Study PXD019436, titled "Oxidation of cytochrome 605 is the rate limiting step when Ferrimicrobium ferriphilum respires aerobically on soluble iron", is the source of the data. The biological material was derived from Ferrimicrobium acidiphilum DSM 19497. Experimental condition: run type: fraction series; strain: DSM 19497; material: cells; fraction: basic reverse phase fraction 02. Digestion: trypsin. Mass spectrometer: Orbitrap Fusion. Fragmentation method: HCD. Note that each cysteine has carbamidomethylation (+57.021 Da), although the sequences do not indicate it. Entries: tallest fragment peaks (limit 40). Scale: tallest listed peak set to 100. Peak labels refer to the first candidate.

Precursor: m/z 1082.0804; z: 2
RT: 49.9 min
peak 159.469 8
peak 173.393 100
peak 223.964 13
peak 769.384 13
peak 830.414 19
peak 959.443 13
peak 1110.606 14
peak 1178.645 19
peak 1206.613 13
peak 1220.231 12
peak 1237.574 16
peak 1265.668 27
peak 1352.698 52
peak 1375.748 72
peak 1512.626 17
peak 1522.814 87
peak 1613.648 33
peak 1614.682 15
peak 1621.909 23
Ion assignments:
1178.65 y12
1265.67 y13 +S
1352.70 y14 +S
1522.81 y16 +GI
1621.91 y17 +V
Assignment: EEGLLVGISSGAATYAALELAK (weak)
Measured neutral mass: 2162.146 Da